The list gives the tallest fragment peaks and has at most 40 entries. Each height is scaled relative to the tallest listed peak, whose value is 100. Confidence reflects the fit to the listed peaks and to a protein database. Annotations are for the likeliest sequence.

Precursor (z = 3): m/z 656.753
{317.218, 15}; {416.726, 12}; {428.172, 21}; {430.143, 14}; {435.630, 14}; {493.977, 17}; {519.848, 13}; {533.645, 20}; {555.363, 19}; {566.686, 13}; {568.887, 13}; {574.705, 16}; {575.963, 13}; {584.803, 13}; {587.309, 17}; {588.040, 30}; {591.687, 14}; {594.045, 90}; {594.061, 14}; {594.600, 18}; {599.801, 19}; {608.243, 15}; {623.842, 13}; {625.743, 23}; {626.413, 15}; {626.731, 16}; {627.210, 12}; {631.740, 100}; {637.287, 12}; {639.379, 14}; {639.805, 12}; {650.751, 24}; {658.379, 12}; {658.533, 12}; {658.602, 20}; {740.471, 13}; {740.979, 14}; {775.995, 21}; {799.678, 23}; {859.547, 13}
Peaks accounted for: 317.218 y3; 519.848 b9(2+); 555.363 b10(2+); 740.471 b13(2+); 775.995 b14(2+); 650.751 prec-H2O(3+); 740.979 b13(2+) M+1
Proposed sequence: RIAKLEKAKAKELATKLG
Posterior probability: 90%
Modified residues: none | Theoretical neutral mass: 1967.2255 Da | Bonds covered: 5 of 17 | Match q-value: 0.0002 | From protein: Large ribosomal subunit protein eL8 (Rpl7a, P12970) | Observed mass: 1967.237 Da | Residues whose order the peaks leave open: R1-K9, K11-L13, K16-G18

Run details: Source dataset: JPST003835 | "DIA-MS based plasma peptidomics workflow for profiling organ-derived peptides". The sample under study is from Mus musculus. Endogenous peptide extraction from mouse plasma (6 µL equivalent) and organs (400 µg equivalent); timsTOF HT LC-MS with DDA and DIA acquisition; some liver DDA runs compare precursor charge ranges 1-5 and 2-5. Sample conditions: material: liver; extract: endogenous peptide extract. No digest: the peptides were measured without adding a protease. Spectra from timsTOF HT.